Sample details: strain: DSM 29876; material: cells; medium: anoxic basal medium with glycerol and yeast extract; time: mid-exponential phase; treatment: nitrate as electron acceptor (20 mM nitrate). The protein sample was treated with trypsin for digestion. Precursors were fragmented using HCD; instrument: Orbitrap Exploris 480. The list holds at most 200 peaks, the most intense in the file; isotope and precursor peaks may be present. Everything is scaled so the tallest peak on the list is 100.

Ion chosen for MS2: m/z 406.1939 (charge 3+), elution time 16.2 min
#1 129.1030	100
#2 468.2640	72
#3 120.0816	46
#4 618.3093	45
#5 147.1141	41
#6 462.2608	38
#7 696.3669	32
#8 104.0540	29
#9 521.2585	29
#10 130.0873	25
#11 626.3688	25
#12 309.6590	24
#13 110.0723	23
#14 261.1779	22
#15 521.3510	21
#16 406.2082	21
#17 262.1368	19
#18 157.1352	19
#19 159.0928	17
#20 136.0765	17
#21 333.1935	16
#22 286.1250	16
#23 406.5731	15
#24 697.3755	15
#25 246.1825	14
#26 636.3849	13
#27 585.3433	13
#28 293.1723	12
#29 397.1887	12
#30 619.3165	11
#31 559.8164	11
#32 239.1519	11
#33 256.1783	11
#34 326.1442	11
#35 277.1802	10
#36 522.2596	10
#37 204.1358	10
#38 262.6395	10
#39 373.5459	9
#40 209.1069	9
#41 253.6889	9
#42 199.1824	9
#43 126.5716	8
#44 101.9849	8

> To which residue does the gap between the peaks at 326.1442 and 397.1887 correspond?
Spacing 71.0445 -> alanine (A), residue mass 71.0371.

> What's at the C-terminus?
K = lysine.

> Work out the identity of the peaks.
y1 +K = 147.1141, y2 +W = 333.1935, y4 +GM = 521.2585, y5 +P = 618.3093, y5^2 = 309.6590, b3 +TSH = 326.1442, b4 +A = 397.1887, y1-H2O = 129.1030, y1-NH3 = 130.0873, int. MPG = 286.1250, immonium M = 104.0540, immonium H = 110.0723, immonium W = 159.0928, y4 isotope = 522.2596, y5 isotope = 619.3165

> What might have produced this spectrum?
TSHAAMPGMWK
P(correct): 99%
Not ruled out: none close

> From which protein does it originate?
Hexuronate transporter (DEACI_1743, A0A8S0WHB7), residues 223 to 233.

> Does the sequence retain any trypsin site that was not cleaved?
Zero.

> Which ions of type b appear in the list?
b3 and b4.